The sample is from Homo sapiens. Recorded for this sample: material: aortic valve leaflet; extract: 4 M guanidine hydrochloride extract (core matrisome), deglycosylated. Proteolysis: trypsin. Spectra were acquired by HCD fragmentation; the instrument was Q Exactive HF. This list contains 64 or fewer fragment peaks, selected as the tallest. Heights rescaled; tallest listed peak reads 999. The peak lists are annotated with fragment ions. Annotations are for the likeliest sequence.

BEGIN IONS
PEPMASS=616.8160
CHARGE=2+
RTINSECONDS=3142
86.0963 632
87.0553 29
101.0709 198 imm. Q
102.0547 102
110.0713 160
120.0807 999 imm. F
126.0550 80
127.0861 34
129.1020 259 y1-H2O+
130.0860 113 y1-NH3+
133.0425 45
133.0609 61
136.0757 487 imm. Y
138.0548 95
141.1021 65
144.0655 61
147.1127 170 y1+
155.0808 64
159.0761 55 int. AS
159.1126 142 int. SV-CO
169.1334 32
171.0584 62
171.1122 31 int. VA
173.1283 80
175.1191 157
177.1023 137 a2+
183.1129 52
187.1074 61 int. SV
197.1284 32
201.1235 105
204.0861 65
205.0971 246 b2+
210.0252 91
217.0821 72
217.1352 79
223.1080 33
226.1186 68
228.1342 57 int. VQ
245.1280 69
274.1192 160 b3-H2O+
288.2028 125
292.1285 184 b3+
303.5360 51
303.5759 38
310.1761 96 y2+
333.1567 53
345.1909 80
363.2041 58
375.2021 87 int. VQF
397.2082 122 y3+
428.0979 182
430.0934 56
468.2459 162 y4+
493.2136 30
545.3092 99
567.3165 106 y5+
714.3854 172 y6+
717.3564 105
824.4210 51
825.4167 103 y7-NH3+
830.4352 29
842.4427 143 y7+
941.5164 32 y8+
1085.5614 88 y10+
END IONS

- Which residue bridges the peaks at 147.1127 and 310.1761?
  The distance between the peaks is 163.0634, which fits the residue mass of tyrosine (Y), 163.0633.

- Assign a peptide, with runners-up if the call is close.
  FGSVQFVASYK, probability 0.90

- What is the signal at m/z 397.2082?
  The annotation at m/z 397.2082 is y3+, which stands for the last 3 residues (SYK), charge 1+.

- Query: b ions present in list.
  b2 and b3.